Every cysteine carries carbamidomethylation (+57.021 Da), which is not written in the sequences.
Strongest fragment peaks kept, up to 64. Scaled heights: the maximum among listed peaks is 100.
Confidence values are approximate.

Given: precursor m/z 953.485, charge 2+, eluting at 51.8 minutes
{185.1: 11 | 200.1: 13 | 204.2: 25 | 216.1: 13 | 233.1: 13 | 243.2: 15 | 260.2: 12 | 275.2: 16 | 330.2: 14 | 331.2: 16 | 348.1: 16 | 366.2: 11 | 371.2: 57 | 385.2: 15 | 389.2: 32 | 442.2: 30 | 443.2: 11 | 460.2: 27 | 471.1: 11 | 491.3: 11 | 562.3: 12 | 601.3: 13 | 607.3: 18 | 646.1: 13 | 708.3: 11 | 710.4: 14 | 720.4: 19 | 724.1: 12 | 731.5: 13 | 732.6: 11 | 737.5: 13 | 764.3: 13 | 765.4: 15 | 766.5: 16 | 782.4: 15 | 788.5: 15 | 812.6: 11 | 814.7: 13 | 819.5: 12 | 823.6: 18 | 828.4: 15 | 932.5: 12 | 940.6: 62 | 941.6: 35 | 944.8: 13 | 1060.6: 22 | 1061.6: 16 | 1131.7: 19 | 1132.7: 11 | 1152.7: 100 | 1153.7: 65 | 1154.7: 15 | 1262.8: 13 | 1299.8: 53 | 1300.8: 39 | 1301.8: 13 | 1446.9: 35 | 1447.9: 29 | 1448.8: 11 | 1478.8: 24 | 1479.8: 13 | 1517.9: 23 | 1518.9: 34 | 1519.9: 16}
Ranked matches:
- EMQAFFPDARPVEIAGK 99%
Mods: none; Molecular formula: C86H132N22O25S; Share of listed intensity explained: 59%; Backbone bonds with an ion: 9 of 16; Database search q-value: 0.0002; Taxon: Trypanosoma brucei; Observed mass: 1904.955 Da; Order not shown by the fragments: E1-M2, P7-D8, A9-E13, G16-K17
Peak annotations: 204.2 = y2, 233.1 = a2, 243.2 = b2-18, 275.2 = y3, 371.2 = b3-18, 389.2 = b3, 442.2 = b4-18, 460.2 = b4, 471.1 = y9^2, 607.3 = b5, 724.1 = y13^2, 737.5 = b6-17, 823.6 = y15^2, 940.6 = y9, 941.6 = y9 13C, 944.8 = precursor-18^2, 1152.7 = y11, 1153.7 = y11 13C, 1299.8 = y12, 1300.8 = y12 13C, 1446.9 = y13, 1447.9 = y13 13C, 1517.9 = y14, 1518.9 = b13, 1519.9 = b13 13C

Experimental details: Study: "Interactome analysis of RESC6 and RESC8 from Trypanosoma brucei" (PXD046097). Sample source (organism): Trypanosoma brucei. The sample: strain: procyclic form 29-13; material: mitochondrial extract; extract: streptavidin pulldown of biotinylated proteins; genotype: RESC8-TurboID, RESC14 RNAi. The peptides result from digestion with trypsin. Acquisition details: instrument Orbitrap Fusion Lumos, fragmentation HCD. The fragment scans are low resolution (about ±0.5 m/z).